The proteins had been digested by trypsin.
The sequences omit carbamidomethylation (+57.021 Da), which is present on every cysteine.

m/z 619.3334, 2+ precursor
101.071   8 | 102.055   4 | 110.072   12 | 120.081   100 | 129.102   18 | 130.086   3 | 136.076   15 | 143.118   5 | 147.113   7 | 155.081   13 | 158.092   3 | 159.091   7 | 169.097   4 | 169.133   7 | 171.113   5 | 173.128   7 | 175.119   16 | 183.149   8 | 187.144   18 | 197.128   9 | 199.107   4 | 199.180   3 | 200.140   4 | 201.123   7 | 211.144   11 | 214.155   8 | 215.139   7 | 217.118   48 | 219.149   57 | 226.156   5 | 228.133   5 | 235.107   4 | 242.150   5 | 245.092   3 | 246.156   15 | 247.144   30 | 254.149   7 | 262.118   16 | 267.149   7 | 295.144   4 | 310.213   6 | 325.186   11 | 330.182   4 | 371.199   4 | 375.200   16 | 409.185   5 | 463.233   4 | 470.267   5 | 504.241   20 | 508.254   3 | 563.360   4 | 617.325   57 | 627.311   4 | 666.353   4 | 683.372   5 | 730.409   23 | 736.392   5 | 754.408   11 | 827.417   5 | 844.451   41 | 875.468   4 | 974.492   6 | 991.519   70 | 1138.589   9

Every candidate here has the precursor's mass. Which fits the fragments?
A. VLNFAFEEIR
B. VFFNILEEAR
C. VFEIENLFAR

VFFNILEEAR, labeled B. Totals of matched b and y ions: 2 for A, 11 for B and 6 for C.

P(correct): 0.99
Annotation: imm(E) 102.055, imm(F) 120.081, y1-NH3 158.092, y1 175.119, NI-CO internal 200.140, a2 219.149, NI internal 228.133, y2 246.156, b2 247.144, FN internal 262.118, FF-CO internal 267.149, FF internal 295.144, y3 375.200, FFN internal 409.185, y4 504.241, b4 508.254, y5 617.325, y6 730.409, y7-NH3 827.417, y7 844.451, b8-H2O 974.492, y8 991.519, y9 1138.589